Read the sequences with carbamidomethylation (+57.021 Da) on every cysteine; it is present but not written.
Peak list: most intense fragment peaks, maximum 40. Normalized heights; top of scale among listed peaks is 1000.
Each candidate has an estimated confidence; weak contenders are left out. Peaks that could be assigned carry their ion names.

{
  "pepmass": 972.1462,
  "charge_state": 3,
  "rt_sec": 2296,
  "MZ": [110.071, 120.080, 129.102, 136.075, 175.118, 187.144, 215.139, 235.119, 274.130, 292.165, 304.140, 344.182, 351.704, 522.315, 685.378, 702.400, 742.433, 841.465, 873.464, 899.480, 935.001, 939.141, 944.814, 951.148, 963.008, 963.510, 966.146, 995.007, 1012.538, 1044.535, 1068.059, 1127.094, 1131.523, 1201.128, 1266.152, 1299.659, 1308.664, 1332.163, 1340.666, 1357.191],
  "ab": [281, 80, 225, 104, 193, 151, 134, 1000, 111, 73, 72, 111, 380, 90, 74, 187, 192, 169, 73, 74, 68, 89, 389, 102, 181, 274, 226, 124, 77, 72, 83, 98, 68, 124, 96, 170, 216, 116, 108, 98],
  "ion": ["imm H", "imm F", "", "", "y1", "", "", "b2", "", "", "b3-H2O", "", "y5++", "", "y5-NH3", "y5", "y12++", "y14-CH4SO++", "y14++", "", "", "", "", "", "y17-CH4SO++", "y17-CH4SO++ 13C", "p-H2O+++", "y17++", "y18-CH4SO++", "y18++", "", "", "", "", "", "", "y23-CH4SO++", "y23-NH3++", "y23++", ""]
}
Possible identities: {"HPSEFTQVGADM(ox)DVIVLEIDKENRR": 0.90}
Elemental formula: C124H200N36O43S | Monoisotopic mass: 2913.4291 Da | Mass error: -4.2 ppm | Bonds covered: 7 of 24 | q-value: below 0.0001

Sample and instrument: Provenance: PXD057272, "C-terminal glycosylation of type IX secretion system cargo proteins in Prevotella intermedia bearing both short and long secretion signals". Source organism: Prevotella intermedia ATCC 25611 = DSM 20706. Proteolysis: trypsin. MS/MS acquired on Orbitrap Fusion Lumos.